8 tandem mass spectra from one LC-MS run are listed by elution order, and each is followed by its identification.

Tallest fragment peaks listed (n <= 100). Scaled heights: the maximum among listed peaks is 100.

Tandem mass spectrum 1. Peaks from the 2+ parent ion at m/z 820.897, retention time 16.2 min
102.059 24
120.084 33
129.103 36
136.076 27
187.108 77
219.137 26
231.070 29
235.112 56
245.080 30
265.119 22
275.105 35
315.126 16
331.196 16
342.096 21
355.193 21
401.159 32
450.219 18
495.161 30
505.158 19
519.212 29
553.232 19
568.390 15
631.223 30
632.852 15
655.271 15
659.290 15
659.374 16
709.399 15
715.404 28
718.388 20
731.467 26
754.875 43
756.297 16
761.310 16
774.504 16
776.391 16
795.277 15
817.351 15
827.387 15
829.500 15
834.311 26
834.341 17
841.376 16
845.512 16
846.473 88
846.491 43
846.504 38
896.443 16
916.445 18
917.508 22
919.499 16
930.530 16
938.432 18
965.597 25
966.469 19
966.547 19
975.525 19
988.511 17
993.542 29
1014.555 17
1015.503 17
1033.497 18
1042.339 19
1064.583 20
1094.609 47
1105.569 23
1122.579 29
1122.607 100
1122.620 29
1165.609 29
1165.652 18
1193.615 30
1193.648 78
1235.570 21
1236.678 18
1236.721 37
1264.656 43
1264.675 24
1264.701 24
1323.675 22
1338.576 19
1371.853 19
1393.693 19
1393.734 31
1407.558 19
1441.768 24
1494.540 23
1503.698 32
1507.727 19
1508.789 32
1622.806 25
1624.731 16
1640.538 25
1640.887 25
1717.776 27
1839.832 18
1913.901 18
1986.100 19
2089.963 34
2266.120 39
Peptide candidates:
* KVRAIYDFEAAEDN	0.99
Mods: none; Chemical formula: C72H109N19O25; Calculated monoisotopic mass: 1639.7842 Da; Bond coverage: 9 of 13; Measured neutral mass: 1639.779 Da; Order not shown by the fragments: K1-I5
Fragment assignments: imm(Y) (136.076) | y5 (519.212) | b5 (568.390) | y6-NH3 (631.223) | b6 (731.467) | b13^2+ (754.875) | b7 (846.491) | b8-H2O (975.525) | b8 (993.542) | a9 (1094.609) | b9-NH3 (1105.569) | b9 (1122.607) | b10 (1193.615) | a11 (1236.678) | b11 (1264.675) | b12 (1393.693)

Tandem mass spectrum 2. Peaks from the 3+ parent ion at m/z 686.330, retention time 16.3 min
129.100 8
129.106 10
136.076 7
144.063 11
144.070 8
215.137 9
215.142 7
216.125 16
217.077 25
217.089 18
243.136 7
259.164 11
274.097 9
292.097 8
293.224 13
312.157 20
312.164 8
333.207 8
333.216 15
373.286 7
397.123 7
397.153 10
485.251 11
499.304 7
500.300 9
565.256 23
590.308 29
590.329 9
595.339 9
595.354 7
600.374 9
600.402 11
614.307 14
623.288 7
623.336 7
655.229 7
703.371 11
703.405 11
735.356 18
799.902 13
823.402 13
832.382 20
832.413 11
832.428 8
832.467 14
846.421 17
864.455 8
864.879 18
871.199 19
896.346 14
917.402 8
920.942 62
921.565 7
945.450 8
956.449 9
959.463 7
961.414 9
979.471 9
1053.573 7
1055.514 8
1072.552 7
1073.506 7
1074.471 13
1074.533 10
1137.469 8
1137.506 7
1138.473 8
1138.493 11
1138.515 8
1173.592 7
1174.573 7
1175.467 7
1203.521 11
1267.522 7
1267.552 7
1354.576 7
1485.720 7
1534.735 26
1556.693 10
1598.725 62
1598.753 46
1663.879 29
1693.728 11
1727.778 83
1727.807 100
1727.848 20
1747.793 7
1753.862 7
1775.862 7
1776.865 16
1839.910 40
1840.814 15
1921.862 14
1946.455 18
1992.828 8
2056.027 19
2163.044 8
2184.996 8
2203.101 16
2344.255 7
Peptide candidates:
* DTLEENRGYM[Oxidation]EIEQSVK	0.90
Mods: oxidation on M10; Chemical formula: C85H137N23O34S; Calculated monoisotopic mass: 2055.9419 Da; Bond coverage: 9 of 16; Measured neutral mass: 2055.968 Da; Order not shown by the fragments: D1-T2, N6-Y9, E13-Q14, S15-K17
Fragment assignments: imm(Y) (136.076) | b3-H2O (312.157) | y3 (333.216) | y5 (590.308) | y6 (703.405) | y12^2+ (735.356) | y7 (832.428) | y15^2+ (920.942) | y8 (979.471) | b11 (1354.576) | y13 (1598.753) | y14 (1727.778)

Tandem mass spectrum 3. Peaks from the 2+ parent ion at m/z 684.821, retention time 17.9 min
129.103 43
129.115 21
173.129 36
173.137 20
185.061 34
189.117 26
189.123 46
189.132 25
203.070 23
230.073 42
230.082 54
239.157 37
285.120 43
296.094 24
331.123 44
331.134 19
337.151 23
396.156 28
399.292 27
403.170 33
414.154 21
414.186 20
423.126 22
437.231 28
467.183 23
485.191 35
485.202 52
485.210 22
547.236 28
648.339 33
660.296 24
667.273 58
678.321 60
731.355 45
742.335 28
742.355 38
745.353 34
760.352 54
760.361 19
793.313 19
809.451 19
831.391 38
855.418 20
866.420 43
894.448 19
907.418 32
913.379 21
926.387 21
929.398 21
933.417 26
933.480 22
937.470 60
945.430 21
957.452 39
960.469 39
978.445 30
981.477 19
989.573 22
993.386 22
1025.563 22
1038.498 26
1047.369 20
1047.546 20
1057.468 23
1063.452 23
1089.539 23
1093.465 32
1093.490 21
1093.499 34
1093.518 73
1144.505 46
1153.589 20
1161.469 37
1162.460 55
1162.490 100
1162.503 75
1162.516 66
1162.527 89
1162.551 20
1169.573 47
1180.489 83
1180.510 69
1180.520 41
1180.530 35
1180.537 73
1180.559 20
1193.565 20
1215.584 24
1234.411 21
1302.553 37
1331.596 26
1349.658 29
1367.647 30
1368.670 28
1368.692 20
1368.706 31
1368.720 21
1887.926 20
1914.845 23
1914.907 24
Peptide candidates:
* DNTTAKEFADSLG	0.99
Mods: none; Chemical formula: C57H89N15O24; Calculated monoisotopic mass: 1367.6205 Da; Bond coverage: 9 of 12; Measured neutral mass: 1367.627 Da; Order not shown by the fragments: D1-N2, K6-E7, L12-G13
Fragment assignments: y2 (189.123) | b2 (230.073) | b3 (331.123) | b4-H2O (414.154) | b5-H2O (485.202) | b10^2+ (547.236) | b7-H2O (742.335) | b7 (760.352) | y8 (866.420) | b8 (907.418) | y9 (937.470) | b9 (978.445) | y10 (1038.498) | b10 (1093.490) | b11-H2O (1162.503) | b11 (1180.510)

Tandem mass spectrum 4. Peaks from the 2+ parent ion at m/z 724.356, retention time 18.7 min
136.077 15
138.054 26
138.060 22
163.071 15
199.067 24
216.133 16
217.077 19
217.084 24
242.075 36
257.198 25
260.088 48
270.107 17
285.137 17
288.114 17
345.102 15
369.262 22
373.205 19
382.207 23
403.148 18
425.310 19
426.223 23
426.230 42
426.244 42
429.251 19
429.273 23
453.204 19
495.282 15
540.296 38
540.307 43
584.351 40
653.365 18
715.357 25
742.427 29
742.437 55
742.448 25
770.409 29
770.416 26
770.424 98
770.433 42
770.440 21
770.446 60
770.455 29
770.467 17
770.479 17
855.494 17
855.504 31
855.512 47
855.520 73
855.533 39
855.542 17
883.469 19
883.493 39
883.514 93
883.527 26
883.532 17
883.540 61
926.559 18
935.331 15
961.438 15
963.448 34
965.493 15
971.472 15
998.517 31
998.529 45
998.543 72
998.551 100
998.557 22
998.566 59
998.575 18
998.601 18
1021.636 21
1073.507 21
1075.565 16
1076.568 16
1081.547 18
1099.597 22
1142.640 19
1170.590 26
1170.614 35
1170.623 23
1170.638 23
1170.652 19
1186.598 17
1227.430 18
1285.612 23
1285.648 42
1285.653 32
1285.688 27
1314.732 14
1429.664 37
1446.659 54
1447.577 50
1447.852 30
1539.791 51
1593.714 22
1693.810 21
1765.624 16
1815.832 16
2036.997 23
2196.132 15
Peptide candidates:
* VLRGASWIDTADGS	0.90
Mods: none; Chemical formula: C62H98N18O22; Calculated monoisotopic mass: 1446.7103 Da; Bond coverage: 8 of 13; Measured neutral mass: 1446.697 Da; Order not shown by the fragments: V1-R3, G4-S6, G13-S14
Fragment assignments: y2 (163.071) | y3-H2O (260.088) | b3 (369.262) | b6 (584.351) | parent-H2O^2+ (715.357) | a7 (742.437) | b7 (770.433) | a8 (855.520) | b8 (883.514) | b9 (998.543) | b10 (1099.597) | b11 (1170.623) | b12 (1285.653)

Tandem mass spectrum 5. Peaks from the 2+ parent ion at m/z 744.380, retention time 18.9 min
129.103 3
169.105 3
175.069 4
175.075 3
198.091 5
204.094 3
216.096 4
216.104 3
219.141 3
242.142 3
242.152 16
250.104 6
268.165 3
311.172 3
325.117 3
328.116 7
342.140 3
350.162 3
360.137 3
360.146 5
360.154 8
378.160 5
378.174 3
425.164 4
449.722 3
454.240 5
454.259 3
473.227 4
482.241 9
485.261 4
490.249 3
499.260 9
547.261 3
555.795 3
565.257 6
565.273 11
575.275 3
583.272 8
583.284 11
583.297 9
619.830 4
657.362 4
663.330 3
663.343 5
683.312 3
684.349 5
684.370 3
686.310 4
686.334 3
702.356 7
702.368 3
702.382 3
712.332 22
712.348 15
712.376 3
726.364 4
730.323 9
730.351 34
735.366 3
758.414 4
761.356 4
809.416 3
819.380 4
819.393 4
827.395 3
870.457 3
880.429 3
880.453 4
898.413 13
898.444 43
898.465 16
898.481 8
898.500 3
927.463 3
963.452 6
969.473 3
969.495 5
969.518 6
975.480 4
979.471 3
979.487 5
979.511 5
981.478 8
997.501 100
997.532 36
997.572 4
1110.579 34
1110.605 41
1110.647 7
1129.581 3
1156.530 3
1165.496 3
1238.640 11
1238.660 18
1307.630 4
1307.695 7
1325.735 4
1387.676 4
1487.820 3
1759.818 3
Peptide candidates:
* TSGVHTFPAVLQSSG	0.99
Mods: none; Chemical formula: C65H102N18O22; Calculated monoisotopic mass: 1486.7416 Da; Bond coverage: 9 of 14; Measured neutral mass: 1486.745 Da; Order not shown by the fragments: T1-H5, S14-G15
Fragment assignments: QS internal (216.096) | LQ internal (242.152) | y3 (250.104) | PAV internal (268.165) | y4-H2O (360.154) | y4 (378.160) | b9^2+ (449.722) | a5 (454.240) | y5-H2O (473.227) | b5 (482.241) | b10-H2O^2+ (490.249) | b10^2+ (499.260) | b11^2+ (555.795) | b6-H2O (565.273) | b6 (583.284) | b12^2+ (619.830) | b13^2+ (663.343) | a7 (702.356) | b7-H2O (712.348) | b7 (730.351) | parent-H2O^2+ (735.366) | y8 (758.414) | b8 (827.395) | b9-H2O (880.429) | b9 (898.444) | a10 (969.518) | b10-H2O (979.511) | b10 (997.501) | b11 (1110.605) | b12 (1238.660) | b13-H2O (1307.695)

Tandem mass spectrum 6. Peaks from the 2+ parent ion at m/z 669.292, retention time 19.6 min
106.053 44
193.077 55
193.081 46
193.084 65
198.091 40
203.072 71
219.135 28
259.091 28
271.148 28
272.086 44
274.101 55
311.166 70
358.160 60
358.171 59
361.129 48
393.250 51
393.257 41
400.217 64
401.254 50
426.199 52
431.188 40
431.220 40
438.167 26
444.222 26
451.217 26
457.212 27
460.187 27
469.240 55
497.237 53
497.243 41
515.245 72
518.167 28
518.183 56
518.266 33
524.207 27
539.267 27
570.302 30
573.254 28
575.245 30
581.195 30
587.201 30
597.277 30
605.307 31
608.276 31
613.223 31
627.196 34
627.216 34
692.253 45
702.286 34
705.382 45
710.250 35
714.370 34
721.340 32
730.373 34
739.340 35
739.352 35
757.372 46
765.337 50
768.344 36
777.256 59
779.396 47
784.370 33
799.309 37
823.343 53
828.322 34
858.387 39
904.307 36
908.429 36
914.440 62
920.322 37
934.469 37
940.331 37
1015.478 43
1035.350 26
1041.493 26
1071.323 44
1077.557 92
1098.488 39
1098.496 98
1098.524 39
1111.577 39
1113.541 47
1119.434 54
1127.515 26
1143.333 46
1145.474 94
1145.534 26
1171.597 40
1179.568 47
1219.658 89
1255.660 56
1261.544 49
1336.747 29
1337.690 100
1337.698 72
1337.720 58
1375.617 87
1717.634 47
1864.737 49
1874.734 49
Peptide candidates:
* GASLADLEDSADSS	0.90
Mods: none; Chemical formula: C52H84N14O27; Calculated monoisotopic mass: 1336.5630 Da; Bond coverage: 5 of 13; Measured neutral mass: 1336.569 Da; Order not shown by the fragments: G1-A5, D9-D12
Fragment assignments: y2 (193.081) | b3-H2O (198.091) | b4-H2O (311.166) | y4-H2O (361.129) | b5 (400.217) | b6-H2O (497.237) | b6 (515.245) | y6 (581.195) | y7 (710.250) | b8-H2O (739.352) | b8 (757.372) | y8 (823.343) | b12 (1145.474)

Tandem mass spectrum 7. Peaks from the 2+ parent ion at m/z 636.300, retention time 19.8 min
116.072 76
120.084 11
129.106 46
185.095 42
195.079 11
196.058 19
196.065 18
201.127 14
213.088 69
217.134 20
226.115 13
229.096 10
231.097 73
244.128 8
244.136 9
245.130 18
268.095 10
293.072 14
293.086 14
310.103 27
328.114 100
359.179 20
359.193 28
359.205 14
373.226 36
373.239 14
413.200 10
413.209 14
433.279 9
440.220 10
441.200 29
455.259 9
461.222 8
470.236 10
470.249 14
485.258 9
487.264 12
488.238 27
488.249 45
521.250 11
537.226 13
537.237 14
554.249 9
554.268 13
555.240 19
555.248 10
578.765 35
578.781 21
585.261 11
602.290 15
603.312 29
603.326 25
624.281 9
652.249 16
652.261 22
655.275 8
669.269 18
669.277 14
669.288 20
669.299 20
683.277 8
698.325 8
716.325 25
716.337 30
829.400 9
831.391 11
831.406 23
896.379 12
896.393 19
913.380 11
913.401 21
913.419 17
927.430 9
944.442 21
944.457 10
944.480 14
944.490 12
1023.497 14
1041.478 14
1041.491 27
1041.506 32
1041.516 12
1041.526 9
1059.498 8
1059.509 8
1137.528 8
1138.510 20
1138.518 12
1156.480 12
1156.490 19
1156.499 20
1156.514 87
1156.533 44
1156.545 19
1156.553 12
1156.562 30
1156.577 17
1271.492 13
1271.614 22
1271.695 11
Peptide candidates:
* DPDLNNPFKDP	0.99
Mods: none; Chemical formula: C56H82N14O20; Calculated monoisotopic mass: 1270.5830 Da; Bond coverage: 9 of 10; Measured neutral mass: 1270.585 Da; Order not shown by the fragments: P7-F8
Fragment assignments: y1 (116.072) | a2 (185.095) | b2-H2O (195.079) | b2 (213.088) | PF-CO internal (217.134) | y2 (231.097) | KD internal (244.128) | PF internal (245.130) | b3-H2O (310.103) | b3 (328.114) | y6^2+ (359.179) | y3 (359.193) | PFK internal (373.226) | a4 (413.200) | b4 (441.200) | NPFK internal (487.264) | y4-H2O (488.249) | b9^2+ (521.250) | b5-H2O (537.226) | b5 (555.240) | b10^2+ (578.765) | y10^2+ (578.781) | y5 (603.312) | b6-NH3 (652.261) | b6 (669.288) | y7 (831.406) | b8-NH3 (896.379) | b8 (913.401) | y8 (944.480) | b9-H2O (1023.497) | b9 (1041.506) | y9 (1059.509) | b10-H2O (1138.518) | b10 (1156.533) | y10 (1156.562)

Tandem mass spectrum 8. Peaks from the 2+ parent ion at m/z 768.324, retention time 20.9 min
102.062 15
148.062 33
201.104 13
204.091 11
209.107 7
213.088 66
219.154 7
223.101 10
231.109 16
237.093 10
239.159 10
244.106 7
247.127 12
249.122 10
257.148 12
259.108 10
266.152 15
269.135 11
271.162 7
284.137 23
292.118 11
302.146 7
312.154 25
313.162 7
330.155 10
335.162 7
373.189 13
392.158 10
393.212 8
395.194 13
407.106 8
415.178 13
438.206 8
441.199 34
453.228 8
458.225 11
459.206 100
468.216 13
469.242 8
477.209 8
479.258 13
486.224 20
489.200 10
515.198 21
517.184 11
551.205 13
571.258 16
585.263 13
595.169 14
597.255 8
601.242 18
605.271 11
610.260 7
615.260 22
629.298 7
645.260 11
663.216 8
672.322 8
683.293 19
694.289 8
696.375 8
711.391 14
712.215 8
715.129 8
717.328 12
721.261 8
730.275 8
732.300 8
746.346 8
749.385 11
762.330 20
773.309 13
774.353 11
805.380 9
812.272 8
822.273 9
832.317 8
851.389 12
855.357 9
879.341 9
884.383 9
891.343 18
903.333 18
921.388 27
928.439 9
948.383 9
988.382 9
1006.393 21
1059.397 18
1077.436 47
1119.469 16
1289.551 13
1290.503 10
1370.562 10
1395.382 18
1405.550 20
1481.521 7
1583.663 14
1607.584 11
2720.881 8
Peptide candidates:
* GVEAEEFEDAPDVE	0.99
Mods: none; Chemical formula: C65H94N14O29; Calculated monoisotopic mass: 1534.6311 Da; Bond coverage: 8 of 13; Measured neutral mass: 1534.633 Da; Order not shown by the fragments: G1-E5, P11-D12
Fragment assignments: y1 (148.062) | y2 (247.127) | PDV internal (312.154) | y4-H2O (441.199) | a5 (458.225) | y4 (459.206) | b5-H2O (468.216) | b5 (486.224) | b6-H2O (597.255) | b6 (615.260) | y6 (645.260) | b7 (762.330) | y8 (921.388) | b9-H2O (988.382) | b9 (1006.393) | b10 (1077.436) | b13-H2O (1370.562)

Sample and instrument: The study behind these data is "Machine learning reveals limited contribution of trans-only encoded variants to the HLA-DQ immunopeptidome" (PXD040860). Material from Homo sapiens was analysed. HLA-DQ affinity purification with SPVL3 antibody from cell pellets, acid elution, offline C18 RP-HPLC fractionation at pH 2 (2-min fractions), with iRT peptides added; nanoLC C18 gradient, TripleTOF 5600, positive mode IDA with CID. The sample: run type: fraction series; strain: IHW09084; material: HLA-homozygous B lymphoblastoid cells; medium: RPMI with 15% fetal bovine serum and sodium pyruvate; extract: HLA-DQ-bound peptides (SPVL3 antibody affinity eluate); fraction: RP-HPLC fraction 20. Which protease was used? None; the peptides were measured undigested. Instrument of acquisition: TripleTOF 5600.